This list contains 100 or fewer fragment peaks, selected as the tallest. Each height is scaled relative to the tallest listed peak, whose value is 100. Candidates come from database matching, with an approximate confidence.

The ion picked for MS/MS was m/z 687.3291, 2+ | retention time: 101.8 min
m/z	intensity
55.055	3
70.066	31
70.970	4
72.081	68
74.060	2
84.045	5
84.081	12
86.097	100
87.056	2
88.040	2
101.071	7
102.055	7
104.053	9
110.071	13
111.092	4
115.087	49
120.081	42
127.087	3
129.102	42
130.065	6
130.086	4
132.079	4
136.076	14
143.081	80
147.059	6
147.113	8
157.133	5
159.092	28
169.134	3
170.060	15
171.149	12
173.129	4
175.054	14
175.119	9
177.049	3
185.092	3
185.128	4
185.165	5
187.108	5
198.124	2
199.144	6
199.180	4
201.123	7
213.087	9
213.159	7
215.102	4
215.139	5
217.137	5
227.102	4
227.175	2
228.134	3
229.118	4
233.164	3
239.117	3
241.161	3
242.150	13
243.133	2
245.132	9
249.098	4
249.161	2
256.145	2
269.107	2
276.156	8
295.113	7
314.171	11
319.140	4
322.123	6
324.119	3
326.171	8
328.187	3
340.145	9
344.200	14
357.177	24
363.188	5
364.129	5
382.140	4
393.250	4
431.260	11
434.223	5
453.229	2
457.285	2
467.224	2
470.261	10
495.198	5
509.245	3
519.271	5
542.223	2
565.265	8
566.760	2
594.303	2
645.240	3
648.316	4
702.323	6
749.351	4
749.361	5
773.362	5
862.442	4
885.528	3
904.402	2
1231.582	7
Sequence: [+43.0058]-VVDLMAHMASKE, highly likely
Formula: C57H96N16O19S2
Calculated monoisotopic mass: 1372.6479 Da
Matched intensity: 52%
Backbone bonds with an ion: 10 of 11
Protein match: Glyceraldehyde-3-phosphate dehydrogenase (GAPDH, P04406)
Location: 324-335
Observed mass: 1372.644 Da
Peak identities:
  86.097 immonium L/I
  143.081 b1
  72.081 immonium V
  115.087 a1
  357.177 b3
  242.150 b2
  110.071 immonium H
  84.081 immonium K-NH3
  470.261 b4
  104.053 immonium M
  245.132 internal LM
  340.145 internal MAH
  565.265 y5
  276.156 y2
  1231.582 y11
  102.055 immonium E
  201.123 internal DL-CO
  702.323 y6
  84.045 immonium E-H2O
  363.188 y3
  187.108 internal VD-CO
  434.223 y4
  773.362 y7
  217.137 internal LM-CO
  229.118 internal DL
  215.102 internal VD
  328.187 internal VDL
  509.245 y9^2
  88.040 immonium D
  904.402 y8
  269.107 internal HM
  453.229 internal LMAH
  566.760 y10^2

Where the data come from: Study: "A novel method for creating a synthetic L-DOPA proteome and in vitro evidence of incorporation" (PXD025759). The sample was taken from Homo sapiens. Sample details: strain: SH-SY5Y; material: cell lysate tryptic digest (pooled, untreated cells); treatment: none (unconverted control digest); dose: none. Digested with trypsin. These spectra were measured on Q Exactive.